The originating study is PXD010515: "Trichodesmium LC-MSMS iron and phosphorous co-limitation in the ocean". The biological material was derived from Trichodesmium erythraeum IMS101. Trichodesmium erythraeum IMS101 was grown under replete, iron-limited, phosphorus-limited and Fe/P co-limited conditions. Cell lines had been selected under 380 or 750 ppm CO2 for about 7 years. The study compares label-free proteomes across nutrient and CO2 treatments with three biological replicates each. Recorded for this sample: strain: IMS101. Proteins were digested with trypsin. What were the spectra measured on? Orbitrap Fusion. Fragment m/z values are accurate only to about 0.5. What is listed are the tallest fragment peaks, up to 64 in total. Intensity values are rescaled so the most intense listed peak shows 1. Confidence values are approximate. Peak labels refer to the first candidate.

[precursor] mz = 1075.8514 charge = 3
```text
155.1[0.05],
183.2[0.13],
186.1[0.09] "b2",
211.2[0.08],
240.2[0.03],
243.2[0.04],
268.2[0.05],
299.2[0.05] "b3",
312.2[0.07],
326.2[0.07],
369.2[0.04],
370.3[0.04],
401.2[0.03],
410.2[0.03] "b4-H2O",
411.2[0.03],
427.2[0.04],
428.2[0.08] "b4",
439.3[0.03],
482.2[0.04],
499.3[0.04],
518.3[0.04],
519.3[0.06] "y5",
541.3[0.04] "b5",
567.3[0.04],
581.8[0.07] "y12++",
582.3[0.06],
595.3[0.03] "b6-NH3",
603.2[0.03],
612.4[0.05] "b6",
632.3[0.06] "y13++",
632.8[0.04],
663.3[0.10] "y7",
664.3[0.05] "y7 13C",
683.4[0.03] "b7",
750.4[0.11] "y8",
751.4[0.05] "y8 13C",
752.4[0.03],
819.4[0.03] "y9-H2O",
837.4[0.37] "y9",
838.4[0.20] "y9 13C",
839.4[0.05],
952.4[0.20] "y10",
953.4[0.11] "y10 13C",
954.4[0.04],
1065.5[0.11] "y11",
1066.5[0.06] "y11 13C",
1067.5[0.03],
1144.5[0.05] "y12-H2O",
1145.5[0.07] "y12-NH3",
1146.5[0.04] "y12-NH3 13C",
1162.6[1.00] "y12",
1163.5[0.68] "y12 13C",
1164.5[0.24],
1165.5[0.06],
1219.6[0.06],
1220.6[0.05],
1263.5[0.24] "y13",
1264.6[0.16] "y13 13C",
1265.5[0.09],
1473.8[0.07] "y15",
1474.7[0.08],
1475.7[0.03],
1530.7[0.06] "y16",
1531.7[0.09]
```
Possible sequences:
  GQIELAANGYGLDDFMGPITPLDSSGSGSISR (0.99)
Mods: none
Elemental formula: C138H217N37O50S
Precursor error: +0.9 ppm
Matched intensity: 70%
Bonds covered: 16 of 31
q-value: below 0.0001
Species: Trichodesmium erythraeum
Precursor neutral mass: 3224.532 Da
Order taken from the database: G1-Q2, N8-M16, P18-I19, G26-S27, G28-R32